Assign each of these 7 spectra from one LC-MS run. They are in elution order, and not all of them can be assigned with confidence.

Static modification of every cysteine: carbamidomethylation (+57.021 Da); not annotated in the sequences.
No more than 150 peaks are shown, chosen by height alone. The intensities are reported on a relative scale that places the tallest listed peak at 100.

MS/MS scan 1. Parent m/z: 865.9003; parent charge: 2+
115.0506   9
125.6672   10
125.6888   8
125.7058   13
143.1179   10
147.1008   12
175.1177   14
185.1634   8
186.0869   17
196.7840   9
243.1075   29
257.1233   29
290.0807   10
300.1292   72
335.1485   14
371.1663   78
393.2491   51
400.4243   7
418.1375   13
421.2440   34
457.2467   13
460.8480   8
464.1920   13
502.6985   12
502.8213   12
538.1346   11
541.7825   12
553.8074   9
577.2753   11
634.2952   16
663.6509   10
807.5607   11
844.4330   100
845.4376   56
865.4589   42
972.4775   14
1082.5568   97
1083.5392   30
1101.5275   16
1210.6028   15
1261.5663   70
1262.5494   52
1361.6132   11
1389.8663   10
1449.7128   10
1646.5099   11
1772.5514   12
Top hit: [Carbamyl]-AAGGAVCEQPLGLECR
P(correct): 90%
Assignments: 844.4330 = y7, 371.1663 = b5, 300.1292 = b4, 1261.5663 = y10, 845.4376 = y7 iso1, 257.1233 = AGGA internal, 243.1075 = b3, 186.0869 = b2, 634.2952 = y5, 1101.5275 = y9, 335.1485 = y2, 175.1177 = y1, 418.1375 = CEQ internal, 464.1920 = y3, 577.2753 = y4, 290.0807 = CE internal, 115.0506 = b1

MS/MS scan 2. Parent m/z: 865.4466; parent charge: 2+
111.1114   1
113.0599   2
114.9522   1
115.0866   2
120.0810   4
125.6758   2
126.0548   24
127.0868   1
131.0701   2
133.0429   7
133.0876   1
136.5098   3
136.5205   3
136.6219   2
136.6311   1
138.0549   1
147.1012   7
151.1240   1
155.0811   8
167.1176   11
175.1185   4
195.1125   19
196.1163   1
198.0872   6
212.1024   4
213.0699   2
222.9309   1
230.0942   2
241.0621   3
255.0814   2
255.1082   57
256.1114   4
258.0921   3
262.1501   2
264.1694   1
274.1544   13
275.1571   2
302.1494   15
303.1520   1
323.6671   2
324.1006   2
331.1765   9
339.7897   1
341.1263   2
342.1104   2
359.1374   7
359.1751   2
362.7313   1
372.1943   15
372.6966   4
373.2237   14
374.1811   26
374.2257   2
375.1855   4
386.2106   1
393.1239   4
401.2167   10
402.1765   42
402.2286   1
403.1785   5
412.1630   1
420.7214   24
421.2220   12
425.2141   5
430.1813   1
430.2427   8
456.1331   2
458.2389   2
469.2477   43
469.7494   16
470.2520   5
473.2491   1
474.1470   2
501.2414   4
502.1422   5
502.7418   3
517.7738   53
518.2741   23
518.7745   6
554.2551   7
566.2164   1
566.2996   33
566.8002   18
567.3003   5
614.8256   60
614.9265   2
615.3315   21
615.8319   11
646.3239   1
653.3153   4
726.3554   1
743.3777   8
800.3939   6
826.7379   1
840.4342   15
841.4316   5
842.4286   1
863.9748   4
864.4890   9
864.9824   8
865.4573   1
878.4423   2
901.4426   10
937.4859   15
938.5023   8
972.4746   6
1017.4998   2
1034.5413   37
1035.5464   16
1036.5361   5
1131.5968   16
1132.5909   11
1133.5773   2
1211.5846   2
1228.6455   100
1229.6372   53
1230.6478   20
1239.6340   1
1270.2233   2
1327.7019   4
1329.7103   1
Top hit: none found

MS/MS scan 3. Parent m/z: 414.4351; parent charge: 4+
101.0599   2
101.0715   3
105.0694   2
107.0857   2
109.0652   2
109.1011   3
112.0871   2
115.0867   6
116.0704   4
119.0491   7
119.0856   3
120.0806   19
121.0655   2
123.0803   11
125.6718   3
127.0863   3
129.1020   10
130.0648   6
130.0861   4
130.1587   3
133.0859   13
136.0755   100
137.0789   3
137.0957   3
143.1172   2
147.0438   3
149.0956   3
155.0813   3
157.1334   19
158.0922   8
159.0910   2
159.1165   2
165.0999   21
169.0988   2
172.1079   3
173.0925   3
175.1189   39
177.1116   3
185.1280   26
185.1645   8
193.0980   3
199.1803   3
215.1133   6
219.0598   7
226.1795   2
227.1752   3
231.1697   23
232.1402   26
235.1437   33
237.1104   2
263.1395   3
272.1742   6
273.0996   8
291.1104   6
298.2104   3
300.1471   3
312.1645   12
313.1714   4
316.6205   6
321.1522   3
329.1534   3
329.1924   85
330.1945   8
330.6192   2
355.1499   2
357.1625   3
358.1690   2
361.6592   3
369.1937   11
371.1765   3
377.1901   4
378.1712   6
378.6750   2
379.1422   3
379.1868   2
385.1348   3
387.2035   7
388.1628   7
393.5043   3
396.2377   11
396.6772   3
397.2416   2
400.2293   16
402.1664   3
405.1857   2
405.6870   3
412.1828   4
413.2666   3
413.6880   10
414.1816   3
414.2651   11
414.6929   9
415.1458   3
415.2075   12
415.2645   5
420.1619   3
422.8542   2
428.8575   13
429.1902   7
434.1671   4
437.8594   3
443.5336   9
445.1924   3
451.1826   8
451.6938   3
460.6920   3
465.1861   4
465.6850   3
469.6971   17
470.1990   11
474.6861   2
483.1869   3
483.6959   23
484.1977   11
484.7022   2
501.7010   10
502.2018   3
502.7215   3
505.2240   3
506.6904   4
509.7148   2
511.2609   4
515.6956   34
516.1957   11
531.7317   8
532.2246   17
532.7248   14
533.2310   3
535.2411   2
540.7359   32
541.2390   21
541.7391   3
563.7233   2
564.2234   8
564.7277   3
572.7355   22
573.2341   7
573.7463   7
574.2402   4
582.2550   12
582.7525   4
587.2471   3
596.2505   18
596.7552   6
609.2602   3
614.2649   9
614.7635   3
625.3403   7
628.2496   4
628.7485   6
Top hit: YVTSAPM[Oxidation]PEPQAPGR + a potassium ion in place of a proton (+37.956 Da) (site open)
P(correct): 90%
Assignments: 136.0755 = Imm-Y, 329.1924 = y3, 175.1189 = y1, 235.1437 = a2, 232.1402 = y2, 165.0999 = y3++, 400.2293 = y4, 312.1645 = y3-NH3, 330.1945 = y3 iso1, 158.0922 = y1-NH3, 625.3403 = y6, 388.1628 = y7-NH3++, 215.1133 = y2-NH3, 511.2609 = y5-NH3, 137.0789 = Imm-Y iso1, 101.0715 = Imm-Q, 396.6772 = y7++, 263.1395 = b2, 112.0871 = Imm-R-NH3, 509.7148 = y9-H2O++

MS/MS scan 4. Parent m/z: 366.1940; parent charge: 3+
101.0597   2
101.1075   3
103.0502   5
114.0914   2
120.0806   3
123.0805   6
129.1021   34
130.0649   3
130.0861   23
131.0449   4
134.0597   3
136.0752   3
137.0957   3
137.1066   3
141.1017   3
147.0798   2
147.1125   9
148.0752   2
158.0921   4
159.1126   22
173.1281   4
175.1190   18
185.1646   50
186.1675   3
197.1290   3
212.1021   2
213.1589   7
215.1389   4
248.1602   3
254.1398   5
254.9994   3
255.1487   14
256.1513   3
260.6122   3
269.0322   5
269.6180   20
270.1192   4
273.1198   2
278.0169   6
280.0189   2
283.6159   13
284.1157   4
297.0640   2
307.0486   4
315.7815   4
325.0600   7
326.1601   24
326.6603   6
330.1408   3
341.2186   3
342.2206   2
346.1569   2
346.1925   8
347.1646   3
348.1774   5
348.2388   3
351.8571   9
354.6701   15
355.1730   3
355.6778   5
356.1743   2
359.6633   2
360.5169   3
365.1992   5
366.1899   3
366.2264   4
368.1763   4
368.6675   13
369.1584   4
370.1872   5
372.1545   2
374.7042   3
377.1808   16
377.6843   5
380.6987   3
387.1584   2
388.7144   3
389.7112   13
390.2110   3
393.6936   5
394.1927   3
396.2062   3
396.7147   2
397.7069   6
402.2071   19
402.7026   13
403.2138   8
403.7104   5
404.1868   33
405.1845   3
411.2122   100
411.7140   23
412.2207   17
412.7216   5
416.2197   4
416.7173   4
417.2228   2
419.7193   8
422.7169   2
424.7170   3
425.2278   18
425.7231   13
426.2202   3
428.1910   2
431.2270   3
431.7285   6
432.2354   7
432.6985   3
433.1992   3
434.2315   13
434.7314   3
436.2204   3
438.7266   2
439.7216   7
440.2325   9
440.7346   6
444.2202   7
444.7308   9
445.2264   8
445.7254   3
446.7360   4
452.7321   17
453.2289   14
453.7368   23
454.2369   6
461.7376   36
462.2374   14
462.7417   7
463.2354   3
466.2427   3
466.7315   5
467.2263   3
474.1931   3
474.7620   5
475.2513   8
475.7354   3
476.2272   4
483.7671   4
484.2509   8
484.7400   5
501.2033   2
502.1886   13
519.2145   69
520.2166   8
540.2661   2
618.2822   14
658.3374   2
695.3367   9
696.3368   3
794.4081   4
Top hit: KEM[Oxidation]KDVTTK with an M+1 precursor
P(correct): 70%
Assignments: 411.2122 = y7-NH3++, 129.1021 = y1-H2O, 411.7140 = y7-NH3++ iso1, 130.0861 = y1-NH3, 377.1808 = a3, 147.1125 = y1, 484.2509 = y8++, 419.7193 = y7++, 466.7315 = b8-NH3++, 101.1075 = a1, 405.1845 = b3, 475.7354 = y8-NH3++, 424.7170 = b7++, 248.1602 = y2

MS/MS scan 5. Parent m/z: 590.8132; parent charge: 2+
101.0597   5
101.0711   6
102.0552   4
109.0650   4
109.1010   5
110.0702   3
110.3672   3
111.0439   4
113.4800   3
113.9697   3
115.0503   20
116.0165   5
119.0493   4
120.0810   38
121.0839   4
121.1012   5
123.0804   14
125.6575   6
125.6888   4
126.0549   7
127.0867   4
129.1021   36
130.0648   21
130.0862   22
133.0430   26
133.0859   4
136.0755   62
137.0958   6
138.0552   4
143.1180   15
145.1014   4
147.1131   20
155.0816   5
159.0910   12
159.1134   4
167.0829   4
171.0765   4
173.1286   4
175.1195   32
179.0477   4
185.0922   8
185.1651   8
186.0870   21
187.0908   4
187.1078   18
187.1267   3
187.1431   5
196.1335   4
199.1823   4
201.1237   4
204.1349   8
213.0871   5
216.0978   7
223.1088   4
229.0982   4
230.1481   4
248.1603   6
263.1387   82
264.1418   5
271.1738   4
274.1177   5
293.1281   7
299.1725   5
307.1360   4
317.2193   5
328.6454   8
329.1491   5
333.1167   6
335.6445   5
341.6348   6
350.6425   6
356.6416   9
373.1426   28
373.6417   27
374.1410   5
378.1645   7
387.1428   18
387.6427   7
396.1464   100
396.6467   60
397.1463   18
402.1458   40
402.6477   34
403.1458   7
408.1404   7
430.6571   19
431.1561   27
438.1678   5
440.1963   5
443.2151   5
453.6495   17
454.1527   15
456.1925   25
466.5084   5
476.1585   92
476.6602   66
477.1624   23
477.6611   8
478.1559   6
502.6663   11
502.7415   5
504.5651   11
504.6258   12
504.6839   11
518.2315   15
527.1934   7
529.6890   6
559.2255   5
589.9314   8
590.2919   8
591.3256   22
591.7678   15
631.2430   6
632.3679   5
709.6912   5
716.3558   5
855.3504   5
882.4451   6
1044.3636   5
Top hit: [Carbamyl]-AALSYVSEIGK
P(correct): 70%
Assignments: 136.0755 = Imm-Y, 129.1021 = y1-H2O, 130.0862 = y1-NH3, 186.0870 = b2, 115.0503 = b1, 147.1131 = y1, 187.1078 = y2-NH3, 204.1349 = y2, 632.3679 = y6, 299.1725 = b3, 317.2193 = y3, 187.0908 = b2 iso1, 102.0552 = Imm-E, 271.1738 = a3

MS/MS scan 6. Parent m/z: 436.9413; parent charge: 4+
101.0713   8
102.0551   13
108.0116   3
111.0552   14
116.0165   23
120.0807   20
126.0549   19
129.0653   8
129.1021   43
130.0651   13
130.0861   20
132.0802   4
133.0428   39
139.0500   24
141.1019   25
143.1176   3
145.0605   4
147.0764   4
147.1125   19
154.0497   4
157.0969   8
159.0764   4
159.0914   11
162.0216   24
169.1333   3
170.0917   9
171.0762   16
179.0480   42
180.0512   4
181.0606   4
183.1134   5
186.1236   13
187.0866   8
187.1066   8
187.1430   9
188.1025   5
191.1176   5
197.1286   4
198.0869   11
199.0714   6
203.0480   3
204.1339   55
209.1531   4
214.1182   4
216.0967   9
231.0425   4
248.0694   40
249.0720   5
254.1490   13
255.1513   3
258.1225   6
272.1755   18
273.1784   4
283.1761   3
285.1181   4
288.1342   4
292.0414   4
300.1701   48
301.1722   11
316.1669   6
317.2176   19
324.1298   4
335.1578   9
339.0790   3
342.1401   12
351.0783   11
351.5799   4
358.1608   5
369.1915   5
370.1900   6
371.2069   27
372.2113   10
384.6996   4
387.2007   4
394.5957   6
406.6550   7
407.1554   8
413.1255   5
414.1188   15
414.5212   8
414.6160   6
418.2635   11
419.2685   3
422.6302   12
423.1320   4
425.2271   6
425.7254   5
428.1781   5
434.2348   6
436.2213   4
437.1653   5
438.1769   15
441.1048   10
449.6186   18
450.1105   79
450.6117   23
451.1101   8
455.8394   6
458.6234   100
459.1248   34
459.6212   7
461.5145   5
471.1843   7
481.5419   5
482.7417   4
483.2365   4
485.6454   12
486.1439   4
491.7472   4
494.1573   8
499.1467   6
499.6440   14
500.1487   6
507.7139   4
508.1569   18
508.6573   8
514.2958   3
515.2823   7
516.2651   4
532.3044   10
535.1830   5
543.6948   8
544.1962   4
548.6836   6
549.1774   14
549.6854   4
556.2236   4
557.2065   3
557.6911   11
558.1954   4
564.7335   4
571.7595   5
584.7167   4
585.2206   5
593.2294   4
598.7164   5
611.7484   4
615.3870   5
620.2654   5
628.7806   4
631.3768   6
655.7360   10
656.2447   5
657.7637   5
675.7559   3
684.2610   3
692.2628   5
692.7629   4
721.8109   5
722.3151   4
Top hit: QSSGENCDVVVNTLGK + a calcium ion in place of two protons (+37.947 Da) (site open)
P(correct): 90%
Assignments: 204.1339 = y2, 129.1021 = y1-H2O, 133.0428 = Imm-C(cam), 130.0861 = y1-NH3, 317.2176 = y3, 147.1125 = y1, 102.0551 = Imm-E, 186.1236 = y2-H2O, 342.1401 = b4-H2O, 198.0869 = b2-H2O, 418.2635 = y4, 532.3044 = y5, 216.0967 = b2, 187.1066 = y2-NH3, 101.0713 = a1, 471.1843 = b5-H2O, 515.2823 = y5-NH3, 631.3768 = y6, 199.0714 = b2-NH3, 188.1025 = a2, 721.8109 = y13++, 571.7595 = y10++, 620.2654 = y11-NH3++, 585.2206 = b6-H2O, 491.7472 = y9++, 628.7806 = y11++, 482.7417 = y9-H2O++, 722.3151 = y13++ iso1, 285.1181 = b3-H2O, 483.2365 = y9-NH3++, 419.2685 = y4 iso1, 514.2958 = y5-H2O

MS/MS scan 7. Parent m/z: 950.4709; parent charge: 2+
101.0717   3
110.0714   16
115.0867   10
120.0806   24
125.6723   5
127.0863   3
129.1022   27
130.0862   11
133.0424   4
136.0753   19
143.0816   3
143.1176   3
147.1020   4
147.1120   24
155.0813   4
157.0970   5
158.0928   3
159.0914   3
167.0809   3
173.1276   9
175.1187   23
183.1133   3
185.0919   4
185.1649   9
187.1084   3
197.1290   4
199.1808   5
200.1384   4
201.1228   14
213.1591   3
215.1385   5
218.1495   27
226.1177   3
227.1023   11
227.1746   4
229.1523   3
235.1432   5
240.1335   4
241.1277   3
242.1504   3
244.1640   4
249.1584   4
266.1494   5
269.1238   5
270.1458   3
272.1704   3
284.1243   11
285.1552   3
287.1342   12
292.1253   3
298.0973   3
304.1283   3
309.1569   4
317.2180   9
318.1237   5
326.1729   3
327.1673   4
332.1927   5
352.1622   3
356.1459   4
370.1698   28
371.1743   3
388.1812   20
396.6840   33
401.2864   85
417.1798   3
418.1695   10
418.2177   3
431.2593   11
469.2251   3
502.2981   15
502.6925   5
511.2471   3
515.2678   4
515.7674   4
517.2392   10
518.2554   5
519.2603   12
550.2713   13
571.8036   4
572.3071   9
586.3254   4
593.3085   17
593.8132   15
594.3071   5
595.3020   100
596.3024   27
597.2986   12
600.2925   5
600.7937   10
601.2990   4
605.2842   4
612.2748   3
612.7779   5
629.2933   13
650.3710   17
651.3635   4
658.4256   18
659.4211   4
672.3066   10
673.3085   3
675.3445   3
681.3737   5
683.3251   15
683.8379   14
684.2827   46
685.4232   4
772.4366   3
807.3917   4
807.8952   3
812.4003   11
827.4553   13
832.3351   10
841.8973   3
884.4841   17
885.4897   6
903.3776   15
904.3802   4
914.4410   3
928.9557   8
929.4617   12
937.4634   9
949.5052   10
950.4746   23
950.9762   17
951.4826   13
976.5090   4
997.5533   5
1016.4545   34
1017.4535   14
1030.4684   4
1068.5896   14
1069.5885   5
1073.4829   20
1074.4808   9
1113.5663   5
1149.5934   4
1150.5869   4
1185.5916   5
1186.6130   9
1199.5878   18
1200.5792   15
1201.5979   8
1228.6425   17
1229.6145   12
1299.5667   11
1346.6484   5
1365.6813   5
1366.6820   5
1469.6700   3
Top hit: [Carbamyl]-GSVTFHCALGPEVANVAK
P(correct): 85%
Assignments: 1016.4545 = b9, 370.1698 = b4-H2O, 218.1495 = y2, 129.1022 = y1-H2O, 147.1120 = y1, 120.0806 = Imm-F, 950.4746 = precursor++, 388.1812 = b4, 1073.4829 = b10, 950.9762 = precursor++ iso1, 884.4841 = y9, 1228.6425 = y12, 110.0714 = Imm-H, 903.3776 = b8, 502.2981 = y5, 1068.5896 = y11, 1017.4535 = b9 iso1, 201.1228 = y2-NH3, 827.4553 = y8, 951.4826 = precursor++ iso2, 287.1342 = b3, 284.1243 = GPE internal, 1299.5667 = b12, 130.0862 = y1-NH3, 431.2593 = y4, 832.3351 = b7, 672.3066 = b6, 517.2392 = b5-H2O, 1074.4808 = b10 iso1, 317.2180 = y3, 885.4897 = y9 iso1, 1069.5885 = y11 iso1, 269.1238 = b3-H2O, 997.5533 = y10, 1365.6813 = y13, 1366.6820 = y13 iso1, 133.0424 = Imm-C(cam), 904.3802 = b8 iso1, 200.1384 = y2-H2O, 807.3917 = y15++, 285.1552 = VAN internal, 1469.6700 = b14, 511.2471 = PEVAN internal, 807.8952 = y15++ iso1, 673.3085 = b6 iso1, 371.1743 = b4-H2O iso1, 242.1504 = ALG internal, 841.8973 = b16++

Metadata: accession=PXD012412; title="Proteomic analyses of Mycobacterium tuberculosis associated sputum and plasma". The study's record names Mycobacterium tuberculosis and Homo sapiens. Experimental condition: extract: FASP tryptic digest. The proteins underwent trypsin digestion. MS instrument: Q Exactive | fragmentation: HCD.